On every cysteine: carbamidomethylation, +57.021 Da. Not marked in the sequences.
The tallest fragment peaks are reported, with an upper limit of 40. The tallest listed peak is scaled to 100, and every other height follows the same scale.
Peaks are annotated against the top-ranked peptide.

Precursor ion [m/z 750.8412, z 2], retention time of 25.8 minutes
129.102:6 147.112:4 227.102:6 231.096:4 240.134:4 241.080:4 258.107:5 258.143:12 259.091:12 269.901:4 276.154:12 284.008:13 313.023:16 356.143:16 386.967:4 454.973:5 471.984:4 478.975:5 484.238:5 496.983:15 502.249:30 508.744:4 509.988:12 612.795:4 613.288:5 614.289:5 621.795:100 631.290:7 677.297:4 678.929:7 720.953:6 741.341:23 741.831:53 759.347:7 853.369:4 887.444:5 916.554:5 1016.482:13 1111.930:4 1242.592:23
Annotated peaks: {"y1": 147.112, "y2": 276.154, "y4": 502.249, "y5": 631.290, "y6": 759.347, "y7": 887.444, "y8": 1016.482, "y8++": 508.744, "y10++": 621.795, "b2": 259.091, "b3": 356.143, "y1-H2O": 129.102, "y2-H2O": 258.143, "y4-H2O": 484.238, "y6-H2O": 741.341, "b2-H2O": 241.080, "a2": 231.096, "prec-H2O++": 741.831, "int(EP)": 227.102, "int(QE)": 258.107}
Call: Q[Deamidated]EPEEKQEPEEK
Assignment confidence: almost certain, 98%
Molecular formula: C62H97N15O28
Calculated mass: 1499.6627 Da
Precursor mass error: +3.4 ppm
Protein match: Testis-specific serine kinase substrate (TSKS, Q9UJT2)
Observed mass: 1499.668 Da

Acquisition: Sample organism: Homo sapiens. Note that fragmentation was by HCD.